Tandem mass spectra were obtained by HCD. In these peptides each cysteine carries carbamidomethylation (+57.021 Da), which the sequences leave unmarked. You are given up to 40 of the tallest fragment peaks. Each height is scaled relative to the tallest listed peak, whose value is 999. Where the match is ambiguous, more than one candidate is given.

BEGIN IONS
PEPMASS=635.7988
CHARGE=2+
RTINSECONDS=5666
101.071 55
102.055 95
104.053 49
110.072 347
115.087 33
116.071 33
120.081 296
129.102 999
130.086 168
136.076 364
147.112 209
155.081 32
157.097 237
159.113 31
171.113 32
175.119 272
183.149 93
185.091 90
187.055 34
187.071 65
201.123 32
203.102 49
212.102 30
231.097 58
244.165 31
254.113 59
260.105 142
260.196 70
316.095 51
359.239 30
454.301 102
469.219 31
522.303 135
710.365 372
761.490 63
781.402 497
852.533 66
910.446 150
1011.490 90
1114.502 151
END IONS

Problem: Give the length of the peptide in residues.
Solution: 11 residues.

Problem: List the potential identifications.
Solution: VCTEAGMYALR, probability 0.99

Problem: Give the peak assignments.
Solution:
| m/z | ion |
|---|---|
| 781.402 | y7+ |
| 710.365 | y6+ |
| 136.076 | immonium Y |
| 175.119 | y1+ |
| 910.446 | y8+ |
| 260.105 | b2+ |
| 522.303 | y4+ |
| 102.055 | immonium E |
| 1011.490 | y9+ |
| 104.053 | immonium M |
| 359.239 | y3+ |

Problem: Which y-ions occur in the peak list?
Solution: y1, y3, y4, y6, y7, y8 and y9.

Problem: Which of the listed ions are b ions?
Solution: b2.

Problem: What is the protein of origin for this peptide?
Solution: 26S proteasome regulatory subunit 8 (PSMC5, P62195), residues 362 to 372.

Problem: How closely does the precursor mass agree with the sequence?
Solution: Taking 635.7996 as the calculated m/z, the error equals -1.2 ppm.